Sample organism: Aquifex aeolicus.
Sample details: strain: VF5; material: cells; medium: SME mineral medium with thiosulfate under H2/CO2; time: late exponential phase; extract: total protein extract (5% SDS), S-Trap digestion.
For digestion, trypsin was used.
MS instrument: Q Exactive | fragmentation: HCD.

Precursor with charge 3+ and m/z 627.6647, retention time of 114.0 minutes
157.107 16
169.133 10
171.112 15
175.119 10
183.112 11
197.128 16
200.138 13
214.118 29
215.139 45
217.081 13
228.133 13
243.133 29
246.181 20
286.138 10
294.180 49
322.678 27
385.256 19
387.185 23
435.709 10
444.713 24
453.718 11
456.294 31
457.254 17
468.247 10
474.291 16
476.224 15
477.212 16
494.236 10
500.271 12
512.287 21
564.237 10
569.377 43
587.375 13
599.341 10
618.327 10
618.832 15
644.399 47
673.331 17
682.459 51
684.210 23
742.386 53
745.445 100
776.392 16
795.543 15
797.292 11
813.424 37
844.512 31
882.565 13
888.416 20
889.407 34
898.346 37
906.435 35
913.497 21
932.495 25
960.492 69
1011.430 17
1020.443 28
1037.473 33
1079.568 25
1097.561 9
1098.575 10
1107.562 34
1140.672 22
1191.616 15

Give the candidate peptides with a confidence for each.
QVEHPVSEMVTGIDIVK (confidence 99%)

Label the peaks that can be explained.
[(745.445, "y7"), (644.399, "y6"), (906.435, "b8"), (889.407, "b8-NH3"), (1037.473, "b9"), (844.512, "y8"), (1020.443, "b9-NH3"), (444.713, "b8-H2O++"), (387.185, "int TGID"), (888.416, "b8-H2O"), (246.181, "y2"), (673.331, "b6-NH3"), (474.291, "y4"), (477.212, "b4-NH3"), (1191.616, "y11"), (476.224, "b4-H2O"), (228.133, "b2"), (587.375, "y5"), (200.138, "a2"), (453.718, "b8++"), (286.138, "int GID"), (494.236, "b4")]

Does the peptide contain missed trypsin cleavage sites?
None.

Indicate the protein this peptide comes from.
Pyruvate carboxylase n-terminal domain (pycB, O67483), residues 293 to 309.

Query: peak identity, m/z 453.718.
That's b8++ at m/z 453.718, in other words the first 8 residues (QVEHPVSE), charge 2+.

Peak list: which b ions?
b2, b4, b8 and b9.